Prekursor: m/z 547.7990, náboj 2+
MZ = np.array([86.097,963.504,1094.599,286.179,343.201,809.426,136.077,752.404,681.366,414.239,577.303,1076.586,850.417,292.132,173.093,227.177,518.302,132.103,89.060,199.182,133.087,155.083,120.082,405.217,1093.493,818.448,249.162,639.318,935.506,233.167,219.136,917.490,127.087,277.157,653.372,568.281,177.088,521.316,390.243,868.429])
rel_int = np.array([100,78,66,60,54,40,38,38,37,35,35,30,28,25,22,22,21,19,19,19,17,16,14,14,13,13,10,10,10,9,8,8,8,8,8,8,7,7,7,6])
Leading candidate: ILYQYAGPGL, 0.99
Error: +2.4 ppm
Explained intensity: 79%
Bond coverage: 7 of 9
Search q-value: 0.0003
From protein: Heparan-sulfate 6-O-sulfotransferase 1 (HS6ST1, O60243)
Taxon: Homo sapiens
Peak assignments:
86.097,immonium L/I
127.087,internal GP-CO
132.103,y1
136.077,immonium Y
155.083,internal GP
199.182,a2
227.177,b2
249.162,internal LY-CO
277.157,internal LY
286.179,y3
292.132,internal YQ
343.201,y4
390.243,b3
405.217,internal LYQ
414.239,y5
518.302,b4
568.281,internal LYQY
577.303,y6
653.372,a5
681.366,b5
752.404,b6
809.426,b7
868.429,y8
935.506,a9
963.504,b9
1094.599,precursor

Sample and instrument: Species: Homo sapiens. Recorded for this sample: run type: fraction series; strain: SK-N-MC expressing HLA-A*02:01; material: cells; health: Ewing sarcoma; treatment: untreated; extract: HLA class I peptides (bb7.2 immunoprecipitation); fraction: 3. Sample preparation did not include digestion with a protease. The mass spectrometer used for acquisition was Orbitrap Fusion.